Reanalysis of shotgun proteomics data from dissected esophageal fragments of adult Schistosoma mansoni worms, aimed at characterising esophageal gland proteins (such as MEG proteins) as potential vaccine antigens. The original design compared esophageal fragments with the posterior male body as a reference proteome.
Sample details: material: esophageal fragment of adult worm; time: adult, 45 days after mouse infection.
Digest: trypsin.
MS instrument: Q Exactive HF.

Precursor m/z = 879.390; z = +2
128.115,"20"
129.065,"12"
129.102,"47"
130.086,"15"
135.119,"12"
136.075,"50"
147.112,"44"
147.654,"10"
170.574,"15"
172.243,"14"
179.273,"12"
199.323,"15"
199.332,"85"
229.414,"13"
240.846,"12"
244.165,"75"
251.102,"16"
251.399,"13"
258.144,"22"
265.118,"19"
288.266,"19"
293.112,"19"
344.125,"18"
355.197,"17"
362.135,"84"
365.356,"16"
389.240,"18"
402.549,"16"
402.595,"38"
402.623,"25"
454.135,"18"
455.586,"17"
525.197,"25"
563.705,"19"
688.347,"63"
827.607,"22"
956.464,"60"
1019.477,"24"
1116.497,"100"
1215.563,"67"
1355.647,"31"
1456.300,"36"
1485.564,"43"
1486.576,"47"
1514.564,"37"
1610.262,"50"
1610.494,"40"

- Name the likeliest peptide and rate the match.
  EYSYVC[Carbamidomethyl]GPNPSDLEK
Reliability: 99%
Alternatives: none

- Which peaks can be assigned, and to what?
  147.11 (y_1) | 389.24 (y_3) | 688.35 (y_6) | 956.46 (y_9) | 1116.50 (y_10) | 1215.56 (y_11) | 293.11 (b_2) | 129.10 (y_1-H2O) | 130.09 (y_1-NH3) | 258.14 (y_2-H2O) | 362.14 (b_3-H2O) | 525.20 (b_4-H2O) | 265.12 (a_2) | 136.08 (immonium Y)

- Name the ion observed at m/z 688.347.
  The peak at m/z 688.347 is the ion y_6, which here means the last 6 residues (PSDLEK), charge 1+.

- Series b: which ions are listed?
  b2.

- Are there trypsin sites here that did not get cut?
  Missed cleavages: none.